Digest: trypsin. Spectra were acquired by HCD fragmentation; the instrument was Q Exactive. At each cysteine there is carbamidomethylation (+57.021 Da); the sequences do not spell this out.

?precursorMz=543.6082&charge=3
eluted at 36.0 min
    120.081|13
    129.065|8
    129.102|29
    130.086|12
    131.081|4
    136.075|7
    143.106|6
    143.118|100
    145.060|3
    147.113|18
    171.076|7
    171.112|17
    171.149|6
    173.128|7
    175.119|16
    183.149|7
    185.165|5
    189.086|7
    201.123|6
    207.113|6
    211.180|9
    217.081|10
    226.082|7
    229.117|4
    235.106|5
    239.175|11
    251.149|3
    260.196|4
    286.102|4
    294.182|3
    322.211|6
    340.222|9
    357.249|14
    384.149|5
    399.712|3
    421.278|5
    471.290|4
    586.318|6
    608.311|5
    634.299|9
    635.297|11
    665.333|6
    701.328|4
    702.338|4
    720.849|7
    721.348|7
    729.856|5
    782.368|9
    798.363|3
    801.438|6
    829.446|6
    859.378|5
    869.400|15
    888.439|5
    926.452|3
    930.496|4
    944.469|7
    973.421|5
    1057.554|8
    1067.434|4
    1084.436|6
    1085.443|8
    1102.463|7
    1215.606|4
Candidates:
- AVENGTLDKDDNPLK [0.99]
Modified residues: none | Formula: C68H113N19O27 | Calculated mass: 1627.8053 Da | Precursor mass error: -1.6 ppm | Explained intensity: 52% | Cleavages seen: 11 of 14 | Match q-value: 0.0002 | Neutral mass: 1627.803 Da | Order not fixed by the main ion series: A1-V2, G5-T6, K9-D10
Explained peaks:
129.10	y1-H2O
130.09	y1-NH3
143.12	a2
147.11	y1
171.11	b2
201.12	internal VE-CO
229.12	internal VE
260.20	y2
340.22	y3-NH3
357.25	y3
471.29	y4
586.32	y5
608.31	y11^2+
665.33	y12^2+
720.85	y13-H2O^2+
721.35	y13-NH3^2+
729.86	y13^2+
782.37	b8-H2O
829.45	y7
926.45	y8-H2O
944.47	y8
1057.55	y9
1215.61	y11